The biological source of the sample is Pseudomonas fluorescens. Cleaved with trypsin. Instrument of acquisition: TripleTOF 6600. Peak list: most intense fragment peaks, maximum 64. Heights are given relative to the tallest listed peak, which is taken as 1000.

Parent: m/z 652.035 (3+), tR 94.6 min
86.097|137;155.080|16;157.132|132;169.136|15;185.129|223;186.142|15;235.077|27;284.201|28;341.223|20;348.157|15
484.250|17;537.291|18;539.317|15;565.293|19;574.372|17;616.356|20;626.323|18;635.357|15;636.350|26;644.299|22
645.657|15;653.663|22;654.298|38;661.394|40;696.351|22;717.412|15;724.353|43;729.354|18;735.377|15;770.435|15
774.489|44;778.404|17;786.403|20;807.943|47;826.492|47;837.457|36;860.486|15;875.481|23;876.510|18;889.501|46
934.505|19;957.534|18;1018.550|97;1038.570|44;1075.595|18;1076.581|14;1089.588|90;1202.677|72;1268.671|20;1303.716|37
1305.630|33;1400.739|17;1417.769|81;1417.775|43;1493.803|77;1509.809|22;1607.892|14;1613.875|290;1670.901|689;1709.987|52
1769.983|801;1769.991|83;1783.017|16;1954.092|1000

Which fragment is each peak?
574.372: y5
661.394: y6 +S
774.489: y7 +L
889.501: y8 +D
1018.550: y9 +E
1089.588: y10 +A
1202.677: y11 +L
1303.716: y12 +T
1417.769: y13 +N
1613.875: y15 +PV
1670.901: y16 +G
1769.983: y17 +V
185.129: b2 +AL
284.201: b3 +V
341.223: b4 +G
1400.739: y13-NH3
157.132: a2
1954.092: prec
86.097: imm. L/I

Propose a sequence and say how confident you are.
ALVGPVNTLAEDLSTLRGK
ID confidence: very strong
Also possible: -